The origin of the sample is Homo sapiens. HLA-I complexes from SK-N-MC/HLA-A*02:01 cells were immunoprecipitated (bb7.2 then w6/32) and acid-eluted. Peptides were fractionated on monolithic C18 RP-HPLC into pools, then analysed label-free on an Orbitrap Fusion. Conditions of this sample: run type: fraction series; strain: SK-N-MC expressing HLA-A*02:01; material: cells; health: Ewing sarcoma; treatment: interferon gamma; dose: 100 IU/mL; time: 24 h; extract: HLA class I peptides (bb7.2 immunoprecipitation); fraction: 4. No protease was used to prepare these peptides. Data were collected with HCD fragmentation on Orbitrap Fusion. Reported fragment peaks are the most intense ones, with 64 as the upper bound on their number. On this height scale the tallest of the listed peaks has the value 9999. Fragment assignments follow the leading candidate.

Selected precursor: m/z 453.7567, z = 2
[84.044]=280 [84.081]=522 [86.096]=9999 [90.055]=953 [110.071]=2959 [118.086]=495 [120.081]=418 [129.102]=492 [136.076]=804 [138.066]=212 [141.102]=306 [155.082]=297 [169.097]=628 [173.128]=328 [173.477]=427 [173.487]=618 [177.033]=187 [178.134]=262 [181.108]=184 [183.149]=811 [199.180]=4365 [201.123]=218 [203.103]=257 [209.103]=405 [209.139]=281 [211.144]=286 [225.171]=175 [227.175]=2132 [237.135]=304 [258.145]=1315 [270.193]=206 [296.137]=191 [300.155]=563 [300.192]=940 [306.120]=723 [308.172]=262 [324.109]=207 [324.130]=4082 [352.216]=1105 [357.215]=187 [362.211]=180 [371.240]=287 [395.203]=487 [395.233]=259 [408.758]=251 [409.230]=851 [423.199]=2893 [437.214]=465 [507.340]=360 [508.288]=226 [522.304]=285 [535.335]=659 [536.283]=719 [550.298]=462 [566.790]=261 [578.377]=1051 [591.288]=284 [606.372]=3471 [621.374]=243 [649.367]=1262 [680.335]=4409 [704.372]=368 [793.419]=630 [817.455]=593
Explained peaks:
- immonium L/I, 86.096
- y7+, 680.335
- a2+, 199.180
- internal-DAH, 324.130
- immonium H, 110.071
- internal-DAHV, 423.199
- b2+, 227.175
- y3+, 258.145
- b6+, 649.367
- y1+, 90.055
- b8++, 409.230
- y8+, 793.419
- internal-PA, 169.097
- b8+, 817.455
- internal-IDA, 300.155
- internal-IDAH, 437.214
- b5+, 550.298
- internal-AH, 209.103
- internal-PA-CO, 141.102
- internal-HV, 237.135
- a5+, 522.304
- internal-HV-CO, 209.139
- internal-AHV, 308.172
- a6+, 621.374
- y4+, 357.215
- internal-AH-CO, 181.108
Proposed sequence: LIDAHVPAA
Reliability: 99%
Molecular formula: C41H67N11O12
Explained intensity: 68%
Cleavages seen: 5 of 8
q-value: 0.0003
Protein: Pleckstrin homology domain-containing family G member 2 (PLEKHG2, Q9H7P9)
Position in protein: 1203-1211
Protein's organism: Homo sapiens
Neutral mass: 905.499 Da